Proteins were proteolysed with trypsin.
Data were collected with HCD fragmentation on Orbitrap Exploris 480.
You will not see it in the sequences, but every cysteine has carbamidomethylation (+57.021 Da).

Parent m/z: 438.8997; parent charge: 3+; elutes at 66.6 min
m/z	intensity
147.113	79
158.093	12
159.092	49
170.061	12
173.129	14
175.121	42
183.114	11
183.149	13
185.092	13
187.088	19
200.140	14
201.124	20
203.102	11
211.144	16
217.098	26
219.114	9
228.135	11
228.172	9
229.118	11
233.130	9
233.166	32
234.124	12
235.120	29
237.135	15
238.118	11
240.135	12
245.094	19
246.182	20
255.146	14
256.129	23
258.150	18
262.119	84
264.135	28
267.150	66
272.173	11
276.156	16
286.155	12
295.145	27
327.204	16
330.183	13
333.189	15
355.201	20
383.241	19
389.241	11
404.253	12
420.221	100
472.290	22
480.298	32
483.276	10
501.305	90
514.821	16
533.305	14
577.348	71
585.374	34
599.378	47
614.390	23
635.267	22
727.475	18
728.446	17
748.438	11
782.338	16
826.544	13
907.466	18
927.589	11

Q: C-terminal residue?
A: Lysine, symbol K.

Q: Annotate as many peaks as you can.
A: y1 = 147.113; y2-H2O = 228.172; y2 = 246.182; a2 = 267.150; b2 = 295.145; y3 = 383.241; y4 = 480.298; y5 = 577.348; y8 = 907.466

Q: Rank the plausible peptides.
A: FFIDNTPPHVK, probability 99%

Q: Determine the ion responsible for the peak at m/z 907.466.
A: Ion y8 is the peak at m/z 907.466: the last 8 residues (DNTPPHVK), charge 1+.

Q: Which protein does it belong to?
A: calcium/calmodulin-dependent protein kinase (CaMKII, D6RVR8), residues 439 to 449.

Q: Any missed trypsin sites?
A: None were missed.